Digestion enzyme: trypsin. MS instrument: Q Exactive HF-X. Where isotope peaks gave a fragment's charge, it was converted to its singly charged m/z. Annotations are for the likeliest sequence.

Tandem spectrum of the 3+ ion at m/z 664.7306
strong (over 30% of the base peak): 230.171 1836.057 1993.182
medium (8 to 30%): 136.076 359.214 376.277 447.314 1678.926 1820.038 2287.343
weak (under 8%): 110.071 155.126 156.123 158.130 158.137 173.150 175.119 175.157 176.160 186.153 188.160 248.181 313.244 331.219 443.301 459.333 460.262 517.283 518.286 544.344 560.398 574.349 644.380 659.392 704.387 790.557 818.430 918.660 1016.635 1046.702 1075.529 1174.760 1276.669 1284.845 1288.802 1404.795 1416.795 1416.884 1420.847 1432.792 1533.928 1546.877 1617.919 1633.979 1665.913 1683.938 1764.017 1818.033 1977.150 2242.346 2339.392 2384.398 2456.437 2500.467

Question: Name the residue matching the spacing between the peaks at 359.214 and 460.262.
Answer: The gap comes to 101.048. The residue that fits is threonine (T), residue mass 101.048.

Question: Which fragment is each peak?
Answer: [(230.171, "cleaved tag"), (376.277, "y1"), (359.214, "b1"), (447.314, "y2"), (1432.792, "b8"), (460.262, "b2"), (560.398, "y3"), (331.219, "a1"), (704.387, "b4"), (1633.979, "y10"), (1288.802, "y7"), (1046.702, "y5"), (459.333, "y4(2+)"), (1075.529, "b7"), (818.430, "b5"), (1174.760, "y6"), (1404.795, "a8")]

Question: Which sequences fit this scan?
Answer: (tmt)-ETIMNQEK(tmt)LAK(tmt) (99%)

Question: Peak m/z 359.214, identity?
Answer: The peak at m/z 359.214 is the ion b1, which here means the first residue (E), charge 1+.

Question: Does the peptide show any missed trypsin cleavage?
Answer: 1, located after K8.

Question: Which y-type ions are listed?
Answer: y1, y2, y3, y4, y5, y6, y7 and y10.

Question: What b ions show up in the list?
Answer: b1, b2, b4, b5, b7 and b8.